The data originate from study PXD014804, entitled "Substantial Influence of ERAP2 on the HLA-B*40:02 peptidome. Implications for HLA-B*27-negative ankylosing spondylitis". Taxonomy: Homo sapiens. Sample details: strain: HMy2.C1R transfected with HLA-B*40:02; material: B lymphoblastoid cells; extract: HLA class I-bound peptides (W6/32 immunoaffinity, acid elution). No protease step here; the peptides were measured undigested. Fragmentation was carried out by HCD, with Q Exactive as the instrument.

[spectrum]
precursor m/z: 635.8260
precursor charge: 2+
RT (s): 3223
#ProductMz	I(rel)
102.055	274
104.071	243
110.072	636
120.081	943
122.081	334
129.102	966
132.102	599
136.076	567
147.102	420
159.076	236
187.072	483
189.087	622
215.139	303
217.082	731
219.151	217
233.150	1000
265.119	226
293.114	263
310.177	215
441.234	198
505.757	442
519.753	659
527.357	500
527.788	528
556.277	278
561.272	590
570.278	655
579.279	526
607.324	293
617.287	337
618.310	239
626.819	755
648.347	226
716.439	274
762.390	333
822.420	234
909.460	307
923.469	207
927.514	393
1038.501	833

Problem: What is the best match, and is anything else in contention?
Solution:
- SEFRKNFETL (99%)

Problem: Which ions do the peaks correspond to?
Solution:
132.102 → y1
233.150 → y2
527.788 → y8 2+
217.082 → b2
648.347 → b5
762.390 → b6
909.460 → b7
1038.501 → b8
519.753 → b8 2+
570.278 → b9 2+
215.139 → y2-H2O
561.272 → b9-H2O 2+
189.087 → a2
626.819 → prec-H2O 2+
102.055 → immonium E
120.081 → immonium F

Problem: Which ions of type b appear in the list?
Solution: b2, b5, b6, b7, b8 and b9.